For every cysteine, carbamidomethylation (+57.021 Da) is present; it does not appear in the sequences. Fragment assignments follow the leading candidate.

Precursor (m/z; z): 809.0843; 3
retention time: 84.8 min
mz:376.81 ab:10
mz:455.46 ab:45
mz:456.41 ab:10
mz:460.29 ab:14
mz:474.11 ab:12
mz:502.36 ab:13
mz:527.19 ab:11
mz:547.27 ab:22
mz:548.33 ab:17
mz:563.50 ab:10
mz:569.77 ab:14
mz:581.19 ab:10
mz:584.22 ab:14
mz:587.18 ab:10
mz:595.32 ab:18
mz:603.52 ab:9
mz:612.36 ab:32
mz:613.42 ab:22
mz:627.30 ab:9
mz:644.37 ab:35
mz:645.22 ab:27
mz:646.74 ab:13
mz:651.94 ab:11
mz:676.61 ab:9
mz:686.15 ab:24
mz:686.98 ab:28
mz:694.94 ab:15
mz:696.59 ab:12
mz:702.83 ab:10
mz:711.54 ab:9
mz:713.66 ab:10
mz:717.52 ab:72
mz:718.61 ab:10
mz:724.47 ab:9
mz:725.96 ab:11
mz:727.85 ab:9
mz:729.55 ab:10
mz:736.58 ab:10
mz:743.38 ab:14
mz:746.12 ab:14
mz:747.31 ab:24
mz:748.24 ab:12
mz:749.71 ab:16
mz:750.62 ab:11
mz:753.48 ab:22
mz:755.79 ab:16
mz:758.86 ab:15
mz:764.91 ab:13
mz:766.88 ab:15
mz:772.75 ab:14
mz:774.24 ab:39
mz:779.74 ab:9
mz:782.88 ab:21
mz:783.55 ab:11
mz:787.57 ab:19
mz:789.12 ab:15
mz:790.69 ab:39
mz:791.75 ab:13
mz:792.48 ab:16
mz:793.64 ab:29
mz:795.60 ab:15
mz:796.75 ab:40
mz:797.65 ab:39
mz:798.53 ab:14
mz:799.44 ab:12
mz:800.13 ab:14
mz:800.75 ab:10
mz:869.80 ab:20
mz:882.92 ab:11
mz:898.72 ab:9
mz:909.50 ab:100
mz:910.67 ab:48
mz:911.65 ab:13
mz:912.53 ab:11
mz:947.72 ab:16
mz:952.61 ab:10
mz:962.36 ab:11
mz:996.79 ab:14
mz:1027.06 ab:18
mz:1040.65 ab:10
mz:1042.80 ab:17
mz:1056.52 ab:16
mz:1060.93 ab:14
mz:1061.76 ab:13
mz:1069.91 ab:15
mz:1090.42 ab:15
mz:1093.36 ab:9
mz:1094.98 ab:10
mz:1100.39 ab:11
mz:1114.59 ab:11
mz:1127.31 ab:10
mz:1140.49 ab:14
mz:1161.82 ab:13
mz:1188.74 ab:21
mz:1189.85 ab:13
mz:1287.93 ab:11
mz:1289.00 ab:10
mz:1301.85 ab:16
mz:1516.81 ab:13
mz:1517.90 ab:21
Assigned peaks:
- y5, 612.36
- y6 +V, 711.54
- y8 +PT, 909.50
- y8++, 455.46
- y14++, 796.75
- y19++, 1042.80
- y20++ +D, 1100.39
- b11, 1188.74
- b12++ +V, 644.37
- b13++ +T, 694.94
- b14 +Q, 1516.81
- b14++, 758.86
- y5-NH3 or b11++, 595.32
- y8 isotope, 910.67
- b11 isotope, 1189.85
Best hit: LLDFGSLSNLQVTQPTVGM[Oxidation]NFK
Probability correct: 0.40
Other possibilities: none close
Measured neutral mass: 2424.231 Da

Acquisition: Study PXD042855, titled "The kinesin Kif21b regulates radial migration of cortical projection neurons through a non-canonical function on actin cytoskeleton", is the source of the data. The biological material was derived from Mus musculus. The sample: material: brain cortex; time: embryonic day 18. Proteins were subjected to digestion with trypsin. Fragmentation was carried out by CID, with Orbitrap Exploris 480 as the instrument. Fragment masses are of low resolution, good to about 0.5 m/z.